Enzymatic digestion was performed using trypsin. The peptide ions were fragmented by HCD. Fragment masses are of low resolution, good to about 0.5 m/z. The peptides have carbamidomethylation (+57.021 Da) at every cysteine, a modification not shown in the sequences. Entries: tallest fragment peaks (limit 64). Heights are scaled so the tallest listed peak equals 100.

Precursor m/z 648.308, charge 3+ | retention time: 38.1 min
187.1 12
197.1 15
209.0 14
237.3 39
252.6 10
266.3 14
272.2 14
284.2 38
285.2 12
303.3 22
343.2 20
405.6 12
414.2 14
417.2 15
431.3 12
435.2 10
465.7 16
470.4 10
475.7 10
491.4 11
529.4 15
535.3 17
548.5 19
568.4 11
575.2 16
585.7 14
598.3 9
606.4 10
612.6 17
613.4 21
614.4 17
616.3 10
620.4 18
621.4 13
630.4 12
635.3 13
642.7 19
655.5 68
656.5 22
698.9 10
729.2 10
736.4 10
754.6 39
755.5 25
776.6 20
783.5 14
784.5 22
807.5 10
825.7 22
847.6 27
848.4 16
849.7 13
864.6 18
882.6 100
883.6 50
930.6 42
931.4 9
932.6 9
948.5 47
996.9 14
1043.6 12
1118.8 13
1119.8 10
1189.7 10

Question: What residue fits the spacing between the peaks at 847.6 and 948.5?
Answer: They sit 100.9 apart, and that matches threonine (T) (residue mass 101.0).

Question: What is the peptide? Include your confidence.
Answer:
1. VHSECYATIGAVGNAEHK [99%]

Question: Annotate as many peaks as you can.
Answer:
mz,ion
284.2,y2
598.3,y5
655.5,y6
754.6,y7
825.7,y8
882.6,y9
237.3,b2
613.4,b5
776.6,b6
847.6,b7
948.5,b8
1118.8,b10
1189.7,b11
266.3,y2-H2O
807.5,y8-H2O
930.6,b8-H2O
642.7,p-H2O+++
656.5,y6 iso1
755.5,y7 iso1
848.4,b7 iso1
883.6,y9 iso1
931.4,b8-H2O iso1
1119.8,b10 iso1

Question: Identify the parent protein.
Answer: Large ribosomal subunit protein uL2 (rplB, Q9RXJ9), residues 185 to 202.